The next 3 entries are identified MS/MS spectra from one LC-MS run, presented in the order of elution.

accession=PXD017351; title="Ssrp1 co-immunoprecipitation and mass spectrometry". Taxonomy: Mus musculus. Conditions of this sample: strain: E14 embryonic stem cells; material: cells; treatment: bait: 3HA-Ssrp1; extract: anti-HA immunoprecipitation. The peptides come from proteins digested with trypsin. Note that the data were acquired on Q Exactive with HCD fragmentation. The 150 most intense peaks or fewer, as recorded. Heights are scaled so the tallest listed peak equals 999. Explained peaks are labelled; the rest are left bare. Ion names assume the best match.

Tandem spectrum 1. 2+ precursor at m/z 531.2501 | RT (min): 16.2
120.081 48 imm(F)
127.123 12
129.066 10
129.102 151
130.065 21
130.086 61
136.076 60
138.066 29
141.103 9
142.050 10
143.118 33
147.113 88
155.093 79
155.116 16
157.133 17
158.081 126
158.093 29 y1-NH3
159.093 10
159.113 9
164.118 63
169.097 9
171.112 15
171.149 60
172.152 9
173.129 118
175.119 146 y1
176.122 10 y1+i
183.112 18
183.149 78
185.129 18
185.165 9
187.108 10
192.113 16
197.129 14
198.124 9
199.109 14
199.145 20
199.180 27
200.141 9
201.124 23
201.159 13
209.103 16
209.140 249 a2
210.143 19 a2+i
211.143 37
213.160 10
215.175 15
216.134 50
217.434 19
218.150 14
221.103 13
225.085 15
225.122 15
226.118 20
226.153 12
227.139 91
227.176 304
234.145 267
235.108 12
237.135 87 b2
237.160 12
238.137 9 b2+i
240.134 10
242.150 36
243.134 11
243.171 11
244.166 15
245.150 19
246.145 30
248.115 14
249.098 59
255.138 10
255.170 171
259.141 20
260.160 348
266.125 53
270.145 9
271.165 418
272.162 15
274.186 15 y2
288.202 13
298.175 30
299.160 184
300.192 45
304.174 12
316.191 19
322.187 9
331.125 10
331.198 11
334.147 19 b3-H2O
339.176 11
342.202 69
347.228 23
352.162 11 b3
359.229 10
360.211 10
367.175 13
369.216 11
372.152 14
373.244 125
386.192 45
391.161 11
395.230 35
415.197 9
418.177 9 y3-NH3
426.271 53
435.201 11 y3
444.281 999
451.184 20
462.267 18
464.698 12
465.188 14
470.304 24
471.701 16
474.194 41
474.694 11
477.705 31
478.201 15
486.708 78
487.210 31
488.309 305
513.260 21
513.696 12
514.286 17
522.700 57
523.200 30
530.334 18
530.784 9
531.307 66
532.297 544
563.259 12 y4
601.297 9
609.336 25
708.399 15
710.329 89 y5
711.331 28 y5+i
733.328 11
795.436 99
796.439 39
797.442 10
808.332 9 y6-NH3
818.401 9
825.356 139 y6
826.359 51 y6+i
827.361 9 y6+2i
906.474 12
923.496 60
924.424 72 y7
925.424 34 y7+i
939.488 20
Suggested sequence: HVDFQC[+58.0055]VR
Confidence in the match: strong, 90%

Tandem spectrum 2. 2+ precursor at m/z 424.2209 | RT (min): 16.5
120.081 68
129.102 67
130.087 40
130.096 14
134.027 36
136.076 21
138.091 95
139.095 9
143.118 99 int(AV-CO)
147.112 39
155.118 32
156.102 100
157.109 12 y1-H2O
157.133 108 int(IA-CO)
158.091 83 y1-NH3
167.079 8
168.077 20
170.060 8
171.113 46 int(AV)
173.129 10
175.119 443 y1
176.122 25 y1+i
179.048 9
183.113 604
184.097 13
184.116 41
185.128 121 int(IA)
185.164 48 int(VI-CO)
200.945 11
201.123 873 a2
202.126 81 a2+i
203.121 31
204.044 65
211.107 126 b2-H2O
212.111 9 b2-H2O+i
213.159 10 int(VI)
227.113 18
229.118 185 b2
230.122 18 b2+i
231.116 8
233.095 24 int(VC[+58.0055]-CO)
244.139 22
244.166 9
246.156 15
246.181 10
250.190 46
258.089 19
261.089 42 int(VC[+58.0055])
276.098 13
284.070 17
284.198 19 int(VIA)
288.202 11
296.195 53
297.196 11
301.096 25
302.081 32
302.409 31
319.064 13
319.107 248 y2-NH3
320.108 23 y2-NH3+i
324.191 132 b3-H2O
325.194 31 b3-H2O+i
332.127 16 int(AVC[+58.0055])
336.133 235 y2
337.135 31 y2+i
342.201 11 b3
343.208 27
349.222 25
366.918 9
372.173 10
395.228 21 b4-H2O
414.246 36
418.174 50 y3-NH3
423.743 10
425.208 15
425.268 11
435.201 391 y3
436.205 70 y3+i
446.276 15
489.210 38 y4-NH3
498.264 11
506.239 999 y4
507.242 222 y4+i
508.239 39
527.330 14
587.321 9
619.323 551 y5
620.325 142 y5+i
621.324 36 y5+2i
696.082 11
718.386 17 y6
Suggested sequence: EVIAVC[+58.0055]R
Confidence in the match: strong, 90%

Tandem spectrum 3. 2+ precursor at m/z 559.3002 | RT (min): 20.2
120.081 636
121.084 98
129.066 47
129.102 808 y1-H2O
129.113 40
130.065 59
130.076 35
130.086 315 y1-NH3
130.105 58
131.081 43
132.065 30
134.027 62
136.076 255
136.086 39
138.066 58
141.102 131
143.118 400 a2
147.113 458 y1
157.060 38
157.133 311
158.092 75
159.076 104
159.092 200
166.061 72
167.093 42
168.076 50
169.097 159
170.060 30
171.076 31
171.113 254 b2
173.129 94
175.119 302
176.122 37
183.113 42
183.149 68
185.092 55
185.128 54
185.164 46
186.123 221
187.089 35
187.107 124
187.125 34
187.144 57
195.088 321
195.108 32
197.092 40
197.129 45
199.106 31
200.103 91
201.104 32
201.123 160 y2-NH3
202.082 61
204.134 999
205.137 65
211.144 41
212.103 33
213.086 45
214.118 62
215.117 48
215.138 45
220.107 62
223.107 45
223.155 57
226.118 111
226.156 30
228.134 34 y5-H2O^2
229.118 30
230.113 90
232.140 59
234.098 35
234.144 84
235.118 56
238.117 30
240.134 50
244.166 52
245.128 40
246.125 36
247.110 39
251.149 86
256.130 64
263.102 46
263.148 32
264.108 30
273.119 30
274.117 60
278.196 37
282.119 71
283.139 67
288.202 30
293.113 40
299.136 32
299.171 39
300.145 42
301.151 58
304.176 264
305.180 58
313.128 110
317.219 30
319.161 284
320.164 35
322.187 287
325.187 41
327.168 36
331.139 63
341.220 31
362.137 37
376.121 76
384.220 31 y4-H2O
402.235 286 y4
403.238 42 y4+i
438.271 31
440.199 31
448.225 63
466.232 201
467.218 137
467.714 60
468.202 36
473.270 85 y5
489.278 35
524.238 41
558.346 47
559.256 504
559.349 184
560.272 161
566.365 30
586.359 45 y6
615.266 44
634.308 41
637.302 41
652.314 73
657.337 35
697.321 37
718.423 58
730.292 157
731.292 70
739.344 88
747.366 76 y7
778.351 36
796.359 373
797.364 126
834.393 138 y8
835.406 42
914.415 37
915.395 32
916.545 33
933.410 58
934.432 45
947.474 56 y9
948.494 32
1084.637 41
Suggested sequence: AVLSC[+58.0055]IAPSAK
Confidence in the match: strong, 90%